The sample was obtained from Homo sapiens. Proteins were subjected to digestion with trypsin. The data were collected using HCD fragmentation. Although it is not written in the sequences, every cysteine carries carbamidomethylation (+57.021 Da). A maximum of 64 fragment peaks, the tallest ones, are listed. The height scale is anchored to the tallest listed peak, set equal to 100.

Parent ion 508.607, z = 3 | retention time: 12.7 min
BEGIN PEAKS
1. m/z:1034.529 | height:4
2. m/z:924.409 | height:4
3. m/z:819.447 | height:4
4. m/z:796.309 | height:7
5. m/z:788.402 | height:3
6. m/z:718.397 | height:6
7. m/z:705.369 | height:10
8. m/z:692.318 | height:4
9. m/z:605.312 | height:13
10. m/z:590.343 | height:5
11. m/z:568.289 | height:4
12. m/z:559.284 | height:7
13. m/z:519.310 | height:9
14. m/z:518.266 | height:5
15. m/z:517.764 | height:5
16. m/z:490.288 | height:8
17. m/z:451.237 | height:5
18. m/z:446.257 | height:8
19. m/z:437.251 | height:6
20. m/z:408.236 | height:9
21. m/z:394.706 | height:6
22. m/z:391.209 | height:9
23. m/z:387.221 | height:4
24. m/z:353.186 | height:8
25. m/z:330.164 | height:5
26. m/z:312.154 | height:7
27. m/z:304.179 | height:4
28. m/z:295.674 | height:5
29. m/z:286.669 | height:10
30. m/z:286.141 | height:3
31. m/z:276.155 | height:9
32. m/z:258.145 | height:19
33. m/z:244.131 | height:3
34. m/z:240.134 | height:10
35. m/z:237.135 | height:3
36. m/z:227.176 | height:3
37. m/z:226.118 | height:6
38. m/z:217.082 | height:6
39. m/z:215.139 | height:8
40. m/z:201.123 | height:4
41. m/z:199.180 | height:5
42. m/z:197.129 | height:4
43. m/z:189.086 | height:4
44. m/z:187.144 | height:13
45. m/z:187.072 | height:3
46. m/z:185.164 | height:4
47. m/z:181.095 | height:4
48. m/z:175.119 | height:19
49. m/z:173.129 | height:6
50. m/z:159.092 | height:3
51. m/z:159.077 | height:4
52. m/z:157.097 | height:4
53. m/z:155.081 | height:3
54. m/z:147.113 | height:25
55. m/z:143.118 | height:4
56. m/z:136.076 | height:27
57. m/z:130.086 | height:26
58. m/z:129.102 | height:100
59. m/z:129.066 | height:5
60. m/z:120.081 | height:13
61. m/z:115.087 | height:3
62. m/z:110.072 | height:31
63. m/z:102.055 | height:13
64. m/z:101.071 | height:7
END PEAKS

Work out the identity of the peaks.
y1 +K 147.113 | y2 +E 276.155 | y4 +TI 490.288 | y5 +D 605.312 | y6 +I 718.397 | y7 +T 819.447 | b2 +RF 304.179 | b3 +S 391.209 | b4 +K 519.310 | b5 +A 590.343 | b5++ 295.674 | b6 +D 705.369 | b6++ 353.186 | b9 +TID 1034.529 | b9++ 517.764 | b10++ +T 568.289 | y1-H2O 129.102 | y1-NH3 130.086 | y2-H2O 258.145 | y4-NH3++ 237.135 | b5-H2O++ 286.669 | b7-H2O 788.402 | b7-H2O++ 394.706 | b10-H2O++ 559.284 | internal DTI-H2O 312.154 | internal DTI 330.164 | Imm-E 102.055 | Imm-F 120.081 | b9++ isotope 518.266

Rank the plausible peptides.
RFSKADTIDTIEK 99%

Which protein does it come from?
Ubiquitin carboxyl-terminal hydrolase 15 (USP15, Q9Y4E8), residues 151 to 163.

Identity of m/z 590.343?
The ion observed at m/z 590.343 is b5. It represents the first 5 residues (RFSKA), charge 1+.

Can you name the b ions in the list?
b2, b3, b4, b5, b6, b9 and b10.

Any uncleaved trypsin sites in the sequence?
2 missed: after R1 and K4.